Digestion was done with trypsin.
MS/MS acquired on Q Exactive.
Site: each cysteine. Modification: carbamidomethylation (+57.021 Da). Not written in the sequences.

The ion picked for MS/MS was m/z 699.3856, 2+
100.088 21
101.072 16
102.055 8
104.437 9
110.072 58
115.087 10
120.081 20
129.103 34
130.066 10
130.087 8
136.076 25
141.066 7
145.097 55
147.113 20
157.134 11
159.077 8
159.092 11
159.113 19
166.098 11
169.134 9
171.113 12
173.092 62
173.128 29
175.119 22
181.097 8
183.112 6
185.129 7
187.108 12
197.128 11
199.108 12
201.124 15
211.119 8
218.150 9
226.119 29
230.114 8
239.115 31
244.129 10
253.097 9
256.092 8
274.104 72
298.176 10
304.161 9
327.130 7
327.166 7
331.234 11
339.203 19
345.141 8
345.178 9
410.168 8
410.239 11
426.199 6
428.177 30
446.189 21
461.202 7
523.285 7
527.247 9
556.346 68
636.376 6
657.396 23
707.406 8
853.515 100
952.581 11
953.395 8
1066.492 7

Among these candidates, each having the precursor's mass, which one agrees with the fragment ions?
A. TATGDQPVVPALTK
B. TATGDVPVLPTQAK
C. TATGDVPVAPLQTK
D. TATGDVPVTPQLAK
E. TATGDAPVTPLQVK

Candidate D. Matched b and y ions per candidate: 4 for A, 7 for B, 6 for C, 9 for D and 4 for E.

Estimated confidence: 0.99
Annotation: 101.072 -> imm(Q), 129.103 -> y1-H2O, 130.087 -> y1-NH3, 145.097 -> a2, 147.113 -> y1, 173.092 -> b2, 201.124 -> y2-NH3, 218.150 -> y2, 230.114 -> internal ATG, 256.092 -> internal TGD-H2O, 274.104 -> internal TGD, 298.176 -> internal PVT, 327.166 -> internal TPQ, 331.234 -> y3, 339.203 -> internal PQL, 345.141 -> internal ATGD, 410.239 -> internal PQLA, 428.177 -> b5-H2O, 446.189 -> b5, 523.285 -> internal PVTPQ, 527.247 -> b6-H2O, 556.346 -> y5, 636.376 -> internal PVTPQL, 657.396 -> y6, 853.515 -> y8, 952.581 -> y9